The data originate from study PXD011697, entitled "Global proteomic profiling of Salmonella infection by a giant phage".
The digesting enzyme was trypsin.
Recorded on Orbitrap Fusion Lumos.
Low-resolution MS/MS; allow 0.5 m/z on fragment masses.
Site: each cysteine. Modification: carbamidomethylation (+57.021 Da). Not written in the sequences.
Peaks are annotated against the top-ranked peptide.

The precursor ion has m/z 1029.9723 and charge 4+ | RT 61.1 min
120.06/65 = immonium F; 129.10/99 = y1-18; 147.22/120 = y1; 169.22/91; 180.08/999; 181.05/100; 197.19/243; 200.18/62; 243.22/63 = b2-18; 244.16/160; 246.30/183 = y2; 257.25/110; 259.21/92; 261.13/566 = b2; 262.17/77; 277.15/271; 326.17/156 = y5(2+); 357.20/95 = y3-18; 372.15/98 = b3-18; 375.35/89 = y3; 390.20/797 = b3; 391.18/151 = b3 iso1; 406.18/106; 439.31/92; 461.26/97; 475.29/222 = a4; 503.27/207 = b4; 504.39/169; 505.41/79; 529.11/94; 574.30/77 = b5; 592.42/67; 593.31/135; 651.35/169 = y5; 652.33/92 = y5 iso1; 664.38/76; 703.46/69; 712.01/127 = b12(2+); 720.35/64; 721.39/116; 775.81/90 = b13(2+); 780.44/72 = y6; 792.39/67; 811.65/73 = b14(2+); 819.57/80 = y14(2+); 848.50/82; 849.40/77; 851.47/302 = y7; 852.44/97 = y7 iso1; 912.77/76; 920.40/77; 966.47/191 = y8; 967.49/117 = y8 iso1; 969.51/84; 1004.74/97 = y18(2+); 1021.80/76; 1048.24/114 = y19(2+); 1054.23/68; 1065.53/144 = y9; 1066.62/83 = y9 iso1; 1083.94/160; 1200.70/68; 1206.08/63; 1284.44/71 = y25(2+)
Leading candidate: LM[Oxidation]EIAQQQHAQQQAGSADASANNAKDDDVVDAEFEEVK, almost certain
PTMs: oxidation on M2; Molecular formula: C169H266N50O68S; Theoretical neutral mass: 4115.8614 Da; Precursor error: -0.3 ppm; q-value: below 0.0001; Observed mass: 4115.860 Da; Order not shown by the fragments: L1-M2, Q6-Q12, G15-A19, A21-A24, K25-V29, F34-E35